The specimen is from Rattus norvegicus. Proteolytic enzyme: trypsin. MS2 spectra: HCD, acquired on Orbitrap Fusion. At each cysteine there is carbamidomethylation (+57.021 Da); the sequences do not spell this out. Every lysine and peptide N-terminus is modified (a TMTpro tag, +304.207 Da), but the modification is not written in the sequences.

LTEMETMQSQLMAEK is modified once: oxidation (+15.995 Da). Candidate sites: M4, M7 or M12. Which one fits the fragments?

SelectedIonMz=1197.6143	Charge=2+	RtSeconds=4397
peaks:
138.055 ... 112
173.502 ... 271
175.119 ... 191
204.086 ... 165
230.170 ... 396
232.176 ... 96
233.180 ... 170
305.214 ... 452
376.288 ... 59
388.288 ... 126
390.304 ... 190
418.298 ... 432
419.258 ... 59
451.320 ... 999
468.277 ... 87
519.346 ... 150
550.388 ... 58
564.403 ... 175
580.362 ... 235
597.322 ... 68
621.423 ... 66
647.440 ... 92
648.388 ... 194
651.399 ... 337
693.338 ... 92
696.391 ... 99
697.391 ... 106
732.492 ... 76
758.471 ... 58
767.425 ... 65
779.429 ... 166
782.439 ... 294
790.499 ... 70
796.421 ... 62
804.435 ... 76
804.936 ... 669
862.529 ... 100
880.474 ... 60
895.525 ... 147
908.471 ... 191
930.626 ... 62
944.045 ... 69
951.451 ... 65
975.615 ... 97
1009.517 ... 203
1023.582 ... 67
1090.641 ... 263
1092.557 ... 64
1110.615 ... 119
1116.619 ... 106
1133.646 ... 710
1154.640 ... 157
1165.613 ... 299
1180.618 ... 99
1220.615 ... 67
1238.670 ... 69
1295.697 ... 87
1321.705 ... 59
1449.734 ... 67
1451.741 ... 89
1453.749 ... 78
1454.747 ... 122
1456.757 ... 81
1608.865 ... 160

ion(s): b4 at 779.429, b5 at 908.471 and b6 at 1009.517 | fits: M7 | does not fit: M4. M7 fits y4 at 782.439, y5 at 895.525 and y7 at 1110.615; the alternative, M12, fails to. Site assignment: M7 (LTEMETM(ox)QSQLMAEK).

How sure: 0.99
Fragment annotation:
y1: 451.320
whole tag: 305.214
b1: 418.298
y3: 651.399
precursor-64^2+: 1165.613
y4: 782.439
y2: 580.362
b6: 1009.517
b3: 648.388
b5: 908.471
a1: 390.304
b4: 779.429
b2: 519.346
y5: 895.525
y7: 1110.615
y8: 1238.670
b8-64: 1220.615
y6: 1023.582
b7-64: 1092.557
a5: 880.474
y9-64: 1321.705